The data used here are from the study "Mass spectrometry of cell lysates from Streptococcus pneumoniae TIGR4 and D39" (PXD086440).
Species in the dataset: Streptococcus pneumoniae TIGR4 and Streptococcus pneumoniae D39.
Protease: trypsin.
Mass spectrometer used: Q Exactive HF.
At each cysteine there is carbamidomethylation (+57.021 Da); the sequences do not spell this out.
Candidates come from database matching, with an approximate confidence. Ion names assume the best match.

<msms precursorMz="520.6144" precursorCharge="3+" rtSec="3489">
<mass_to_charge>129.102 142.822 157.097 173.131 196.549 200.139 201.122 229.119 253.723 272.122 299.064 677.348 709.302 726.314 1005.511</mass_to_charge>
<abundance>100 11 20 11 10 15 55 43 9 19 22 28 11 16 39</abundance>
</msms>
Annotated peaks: 129.102 [a2] | 201.122 [int. VT] | 229.119 [int. DL] | 1005.511 [y9] | 677.348 [y6] | 157.097 [b2] | 272.122 [b3]
Proposed sequence: GVDLAVTNLSEEGKK
Posterior probability: 0.90
PTMs: none
Theoretical neutral mass: 1558.8203 Da
Mass error: +0.7 ppm
Share of listed intensity explained: 74%
Taxon: Streptococcus pneumoniae
Measured neutral mass: 1558.821 Da